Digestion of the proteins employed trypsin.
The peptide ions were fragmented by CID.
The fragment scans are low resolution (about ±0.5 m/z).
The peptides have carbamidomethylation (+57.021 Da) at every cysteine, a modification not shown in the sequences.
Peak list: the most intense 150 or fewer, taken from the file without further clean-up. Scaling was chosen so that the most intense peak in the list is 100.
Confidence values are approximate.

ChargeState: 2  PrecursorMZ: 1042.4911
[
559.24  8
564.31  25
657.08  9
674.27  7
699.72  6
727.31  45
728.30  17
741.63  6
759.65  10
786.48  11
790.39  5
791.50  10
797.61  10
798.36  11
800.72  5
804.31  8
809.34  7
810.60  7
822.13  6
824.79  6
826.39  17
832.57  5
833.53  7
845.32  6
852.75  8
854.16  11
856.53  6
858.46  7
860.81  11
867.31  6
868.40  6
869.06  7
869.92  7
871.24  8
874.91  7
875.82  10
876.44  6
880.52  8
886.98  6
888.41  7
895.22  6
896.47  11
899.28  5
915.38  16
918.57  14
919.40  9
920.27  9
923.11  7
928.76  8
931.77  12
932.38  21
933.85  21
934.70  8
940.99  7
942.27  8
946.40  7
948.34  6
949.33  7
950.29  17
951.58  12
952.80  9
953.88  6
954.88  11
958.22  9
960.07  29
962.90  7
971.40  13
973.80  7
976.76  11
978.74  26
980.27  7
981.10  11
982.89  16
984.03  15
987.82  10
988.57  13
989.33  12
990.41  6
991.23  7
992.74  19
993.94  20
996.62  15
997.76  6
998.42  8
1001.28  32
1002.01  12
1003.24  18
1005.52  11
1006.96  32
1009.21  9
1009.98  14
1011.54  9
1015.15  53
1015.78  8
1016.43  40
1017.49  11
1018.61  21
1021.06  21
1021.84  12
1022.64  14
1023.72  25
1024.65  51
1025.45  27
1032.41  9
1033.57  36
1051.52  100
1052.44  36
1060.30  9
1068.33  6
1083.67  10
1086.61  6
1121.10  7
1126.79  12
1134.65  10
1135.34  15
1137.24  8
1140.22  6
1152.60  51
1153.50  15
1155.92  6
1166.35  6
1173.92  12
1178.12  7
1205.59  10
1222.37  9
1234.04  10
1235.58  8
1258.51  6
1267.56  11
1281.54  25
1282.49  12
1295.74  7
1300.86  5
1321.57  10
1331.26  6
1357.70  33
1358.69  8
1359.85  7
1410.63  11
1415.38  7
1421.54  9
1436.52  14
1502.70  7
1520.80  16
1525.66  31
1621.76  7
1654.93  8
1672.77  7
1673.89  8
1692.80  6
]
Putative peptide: IANLFDEETPQVYTACGR (confident, 99%)
Elemental formula: C90H138N24O31S | Precursor error: -0.2 ppm | Explained intensity: 30% | Bond coverage: 11 of 17 | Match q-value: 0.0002 | Precursor neutral mass: 2082.968 Da
Marked peaks:
| m/z | ion |
|---|---|
| 564.31 | y5 |
| 727.31 | y6 |
| 728.30 | y6 M+1 |
| 786.48 | b7-NH3 |
| 809.34 | y7-NH3 |
| 826.39 | y7 |
| 915.38 | b8-NH3 |
| 932.38 | b8 |
| 1016.43 | b9-NH3 |
| 1017.49 | b9-NH3 M+1 |
| 1051.52 | y9 |
| 1052.44 | y9 M+1 |
| 1152.60 | y10 |
| 1153.50 | y10 M+1 |
| 1281.54 | y11 |
| 1282.49 | y11 M+1 |
| 1357.70 | b12 |
| 1358.69 | b12 M+1 |
| 1410.63 | y12 |
| 1502.70 | b13-H2O |
| 1520.80 | b13 |
| 1525.66 | y13 |
| 1621.76 | b14 |
| 1672.77 | y14 |
| 1673.89 | y14 M+1 |
| 1692.80 | b15 |